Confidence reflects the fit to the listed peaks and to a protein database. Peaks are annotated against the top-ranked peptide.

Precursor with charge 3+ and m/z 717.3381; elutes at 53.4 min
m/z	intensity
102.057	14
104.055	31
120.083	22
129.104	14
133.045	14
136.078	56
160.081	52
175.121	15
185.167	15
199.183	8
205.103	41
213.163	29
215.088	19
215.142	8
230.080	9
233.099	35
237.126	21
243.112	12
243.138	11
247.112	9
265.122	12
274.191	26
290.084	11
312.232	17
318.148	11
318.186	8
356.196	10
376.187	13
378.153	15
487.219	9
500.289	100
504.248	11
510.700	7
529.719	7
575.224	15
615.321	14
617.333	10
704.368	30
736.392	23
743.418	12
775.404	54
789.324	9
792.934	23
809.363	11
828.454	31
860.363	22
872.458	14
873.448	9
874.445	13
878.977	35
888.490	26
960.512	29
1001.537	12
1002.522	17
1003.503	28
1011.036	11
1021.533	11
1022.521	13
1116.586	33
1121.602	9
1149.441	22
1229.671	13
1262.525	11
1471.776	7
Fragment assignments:
ion	m/z
y_3	376.187
y_4	504.248
y_5	617.333
y_6	704.368
y_7	775.404
y_8	888.490
b_8	789.324
b_9	860.363
b_10(2+)	510.700
b_11	1149.441
b_11(2+)	575.224
b_12	1262.525
y_1-18	129.104
y_4-17	487.219
internal IQN	356.196
imm(E)	102.057
imm(C(cam))	133.045
imm(Y)	136.078
Best match: GGTHYSDAAC[Carbamidomethyl]ELIASIQNDK (90%)
Modified residues: carbamidomethylation on C10
Mass error: +8.3 ppm
Explained intensity: 27%
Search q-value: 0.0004
Neutral mass: 2148.992 Da

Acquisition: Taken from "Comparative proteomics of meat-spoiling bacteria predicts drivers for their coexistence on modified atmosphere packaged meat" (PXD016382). Sample details: material: bacterial cells; medium: meat simulation medium; time: exponential growth phase. Enzyme: trypsin. The spectra come from Q Exactive HF-X, and fragmentation was by HCD.